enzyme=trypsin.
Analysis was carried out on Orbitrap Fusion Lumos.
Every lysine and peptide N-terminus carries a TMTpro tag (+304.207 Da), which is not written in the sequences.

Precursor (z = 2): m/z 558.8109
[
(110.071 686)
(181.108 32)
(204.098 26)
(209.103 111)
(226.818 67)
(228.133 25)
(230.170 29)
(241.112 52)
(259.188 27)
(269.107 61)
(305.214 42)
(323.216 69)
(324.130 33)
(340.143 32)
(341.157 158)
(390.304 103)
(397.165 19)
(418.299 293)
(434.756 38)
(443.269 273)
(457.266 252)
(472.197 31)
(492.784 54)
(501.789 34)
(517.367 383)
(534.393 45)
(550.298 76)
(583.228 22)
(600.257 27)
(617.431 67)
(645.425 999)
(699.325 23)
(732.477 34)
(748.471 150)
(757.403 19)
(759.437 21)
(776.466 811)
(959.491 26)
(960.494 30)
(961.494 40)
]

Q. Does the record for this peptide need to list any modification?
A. Nope.

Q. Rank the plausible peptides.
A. IVQMHAN - 0.99

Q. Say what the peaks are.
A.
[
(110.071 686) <imm(H)>
(181.108 32) <internal HA-CO>
(204.098 26) <y2>
(209.103 111) <internal HA>
(226.818 67) <n/a>
(228.133 25) <internal VQ>
(230.170 29) <n/a>
(241.112 52) <internal MH-CO>
(259.188 27) <n/a>
(269.107 61) <internal MH>
(305.214 42) <whole tag>
(323.216 69) <n/a>
(324.130 33) <y3-NH3>
(340.143 32) <internal MHA>
(341.157 158) <y3>
(390.304 103) <a1>
(397.165 19) <internal QMH>
(418.299 293) <b1>
(434.756 38) <n/a>
(443.269 273) <n/a>
(457.266 252) <b5++>
(472.197 31) <y4>
(492.784 54) <b6++>
(501.789 34) <n/a>
(517.367 383) <b2>
(534.393 45) <n/a>
(550.298 76) <p-NH3++>
(583.228 22) <y5-NH3>
(600.257 27) <y5>
(617.431 67) <a3>
(645.425 999) <b3>
(699.325 23) <y6>
(732.477 34) <n/a>
(748.471 150) <a4>
(757.403 19) <n/a>
(759.437 21) <b4-NH3>
(776.466 811) <b4>
(959.491 26) <n/a>
(960.494 30) <n/a>
(961.494 40) <n/a>
]

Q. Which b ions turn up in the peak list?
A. b1, b2, b3, b4, b5 and b6.

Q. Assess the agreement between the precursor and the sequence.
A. The m/z should be 558.8114 in theory, so the error is -0.9 ppm.

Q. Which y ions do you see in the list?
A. y2, y3, y4, y5 and y6.